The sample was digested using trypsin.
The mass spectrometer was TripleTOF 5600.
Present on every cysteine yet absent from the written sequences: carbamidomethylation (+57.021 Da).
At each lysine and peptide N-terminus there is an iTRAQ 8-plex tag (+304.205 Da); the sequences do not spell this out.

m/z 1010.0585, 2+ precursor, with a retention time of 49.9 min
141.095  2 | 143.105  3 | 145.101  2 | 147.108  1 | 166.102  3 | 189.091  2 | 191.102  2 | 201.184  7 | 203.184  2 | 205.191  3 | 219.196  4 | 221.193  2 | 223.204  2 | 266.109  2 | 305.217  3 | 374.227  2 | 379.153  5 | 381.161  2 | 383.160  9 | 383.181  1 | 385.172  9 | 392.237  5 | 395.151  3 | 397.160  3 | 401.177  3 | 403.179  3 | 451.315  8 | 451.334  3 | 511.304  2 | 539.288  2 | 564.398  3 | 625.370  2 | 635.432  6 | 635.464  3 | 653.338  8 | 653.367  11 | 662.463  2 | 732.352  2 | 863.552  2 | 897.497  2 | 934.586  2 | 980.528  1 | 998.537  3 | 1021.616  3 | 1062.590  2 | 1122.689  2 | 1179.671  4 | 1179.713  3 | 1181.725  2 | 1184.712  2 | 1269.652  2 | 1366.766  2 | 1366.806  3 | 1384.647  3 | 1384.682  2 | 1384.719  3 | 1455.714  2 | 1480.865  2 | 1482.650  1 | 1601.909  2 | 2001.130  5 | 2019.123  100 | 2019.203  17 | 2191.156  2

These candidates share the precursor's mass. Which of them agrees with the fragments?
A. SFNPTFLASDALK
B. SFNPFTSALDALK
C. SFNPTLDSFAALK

B; SFNPFTSALDALK. Tally of matched b and y ions: 13 for A, 17 for B and 9 for C.

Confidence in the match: very high, 99%
Interpreted peaks:
ion	m/z
y1	451.315
y2	564.398
y3	635.432
y5	863.552
y6	934.586
y7	1021.616
y7^2	511.304
y8	1122.689
y10	1366.806
y11	1480.865
b1	392.237
b3	653.367
b5	897.497
b6	998.537
b9	1269.652
b10	1384.719
b11	1455.714
b6-H2O	980.528
a3	625.370
parent	2019.123
tag ion	305.217